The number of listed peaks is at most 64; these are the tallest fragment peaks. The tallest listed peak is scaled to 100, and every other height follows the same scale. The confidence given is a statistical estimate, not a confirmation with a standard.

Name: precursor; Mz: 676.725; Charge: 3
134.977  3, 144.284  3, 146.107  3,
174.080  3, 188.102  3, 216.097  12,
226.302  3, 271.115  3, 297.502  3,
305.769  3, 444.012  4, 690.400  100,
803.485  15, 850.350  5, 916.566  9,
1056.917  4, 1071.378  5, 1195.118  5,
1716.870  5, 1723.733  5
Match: NTSPLTSVQALILPPAHLR
Certainty: 60%
Could also be: another sequence or form (prob. 40%)
Observed mass: 2027.153 Da
Fragment matches: 188.102 a(2), 216.097 b(2), 690.400 y(6), 803.485 y(7), 916.566 y(8)

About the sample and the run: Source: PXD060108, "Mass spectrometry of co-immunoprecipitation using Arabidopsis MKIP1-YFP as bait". Species of origin: Arabidopsis thaliana. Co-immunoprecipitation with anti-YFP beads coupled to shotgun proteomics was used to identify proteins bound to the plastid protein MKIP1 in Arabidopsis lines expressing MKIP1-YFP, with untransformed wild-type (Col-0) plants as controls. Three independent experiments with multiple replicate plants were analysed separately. Sample details: strain: Col-0; extract: anti-YFP co-immunoprecipitate. The proteins were cleaved with trypsin. Spectra were acquired on Q Exactive. Fragments with a clear isotope pattern were recalculated as singly charged ions.